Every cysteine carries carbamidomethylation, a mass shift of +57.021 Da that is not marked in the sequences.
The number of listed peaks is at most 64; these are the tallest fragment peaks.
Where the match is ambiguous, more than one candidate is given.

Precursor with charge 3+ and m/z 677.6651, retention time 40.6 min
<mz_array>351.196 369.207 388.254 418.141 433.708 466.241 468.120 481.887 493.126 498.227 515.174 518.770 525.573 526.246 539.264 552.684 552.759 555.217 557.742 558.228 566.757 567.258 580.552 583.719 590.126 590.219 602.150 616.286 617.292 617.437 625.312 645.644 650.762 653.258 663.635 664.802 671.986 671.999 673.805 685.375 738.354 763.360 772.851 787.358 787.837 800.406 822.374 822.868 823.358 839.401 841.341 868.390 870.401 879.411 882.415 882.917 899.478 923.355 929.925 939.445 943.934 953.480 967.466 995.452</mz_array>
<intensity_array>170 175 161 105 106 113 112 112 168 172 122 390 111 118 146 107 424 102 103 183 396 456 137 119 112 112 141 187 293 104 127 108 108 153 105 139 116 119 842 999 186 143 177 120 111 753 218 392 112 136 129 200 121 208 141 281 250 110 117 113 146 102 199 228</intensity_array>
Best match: PGLTHTMEQHVDPEALQK, probability 0.99
Elemental formula: C87H139N25O29S
Theoretical neutral mass: 2029.9891 Da
Precursor error: -7.7 ppm
Intensity explained: 53%
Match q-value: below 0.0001
Specificity: one end was not made by the enzyme
Peaks accounted for: 685.38 y6 | 673.81 b12²⁺ | 800.41 y7 | 567.26 b10²⁺ M+1 | 566.76 b10²⁺ | 518.77 y9²⁺ | 882.92 y15²⁺ M+1 | 899.48 y8 | 995.45 b9 | 822.37 b15²⁺ | 967.47 y17²⁺ | 616.29 b11²⁺ | 738.35 b7 | 369.21 b4 | 498.23 b9²⁺ | 351.20 b4-H2O | 388.25 y3 | 763.36 y13²⁺ | 882.42 y15²⁺ | 664.80 b12-H2O²⁺ | 870.40 b16-NH3²⁺ | 672.00 prec-NH3³⁺ | 557.74 b10-H2O²⁺

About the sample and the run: Sample details: organism: Macaca fascicularis; material: sperm. Digestion of the proteins employed trypsin. Instrument for these spectra: timsTOF Pro.